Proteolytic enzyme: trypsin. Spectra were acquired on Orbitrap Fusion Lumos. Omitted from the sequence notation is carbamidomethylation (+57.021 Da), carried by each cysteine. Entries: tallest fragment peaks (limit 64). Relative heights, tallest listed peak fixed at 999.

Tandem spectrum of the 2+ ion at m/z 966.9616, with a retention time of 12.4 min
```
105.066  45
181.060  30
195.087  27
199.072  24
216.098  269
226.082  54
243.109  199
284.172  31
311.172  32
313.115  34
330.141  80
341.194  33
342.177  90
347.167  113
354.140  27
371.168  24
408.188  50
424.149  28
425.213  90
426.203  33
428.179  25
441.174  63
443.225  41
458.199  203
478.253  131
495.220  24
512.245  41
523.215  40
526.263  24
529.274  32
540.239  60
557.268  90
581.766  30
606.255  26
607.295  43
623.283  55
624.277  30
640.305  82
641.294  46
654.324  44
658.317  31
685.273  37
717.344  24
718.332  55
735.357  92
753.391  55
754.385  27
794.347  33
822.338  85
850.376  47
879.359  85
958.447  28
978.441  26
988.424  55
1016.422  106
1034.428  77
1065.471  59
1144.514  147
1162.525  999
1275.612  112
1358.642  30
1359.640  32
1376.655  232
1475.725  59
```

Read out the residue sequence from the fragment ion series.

Charge 2+ and m/z 966.9616 put the neutral mass of the precursor at 1931.909 Da.

y-ion series, C-terminus onward, starting at 19.018 (water plus a proton):
y2 284.172: +265.154 = a gap that could be H + K
y3 341.194: +57.022 = G
y4 478.253: +137.059 = H
y5 607.295: +129.042 = E
y6 735.357: +128.062 = Q
y7 850.376: +115.019 = D
y8 978.441: +128.065 = Q
y9 1065.471: +87.030 = S
y10 1162.525: +97.054 = P
y11 1275.612: +113.087 = L/I
y12 1376.655: +101.043 = T
y13 1475.725: +99.070 = V
The gap from the last y ion to the whole peptide (MH+) is 457.19, which corresponds to a gap that this step does not resolve

Start at 1.007 (a proton) and follow the b series from the N-terminus:
b2 216.098: +215.091 = a gap that could be N + T, or Q + S
b3 330.141: +114.043 = N
b4 458.199: +128.058 = Q
b5 557.268: +99.069 = V
b6 658.317: +101.049 = T

Together the steps give [215.091]NQVTLPSQDQEHG[265.154], with each open stretch written as its mass. Each L may be isoleucine.

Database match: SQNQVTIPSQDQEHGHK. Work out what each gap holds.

- SQ: calculated 215.091, observed 215.091
- HK: calculated 265.154, observed 265.154
The peptide's calculated mass is 1931.909 Da.

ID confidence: 99%
Peak annotations:
284.17,y2
341.19,y3
478.25,y4
607.30,y5
735.36,y6
850.38,y7
978.44,y8
1065.47,y9
1162.53,y10
581.77,y10++
1275.61,y11
1376.66,y12
1475.73,y13
216.10,b2
330.14,b3
458.20,b4
557.27,b5
658.32,b6
717.34,y6-H2O
718.33,y6-NH3
1144.51,y10-H2O
1358.64,y12-H2O
1359.64,y12-NH3
199.07,b2-NH3
313.12,b3-NH3
441.17,b4-NH3
540.24,b5-NH3
640.31,b6-H2O
641.29,b6-NH3
753.39,b7-H2O
529.27,a5
958.45,prec-NH3++
195.09,HG internal
243.11,QN internal
342.18,NQV internal
371.17,QNQ internal
428.18,PSQD internal
443.23,NQVT internal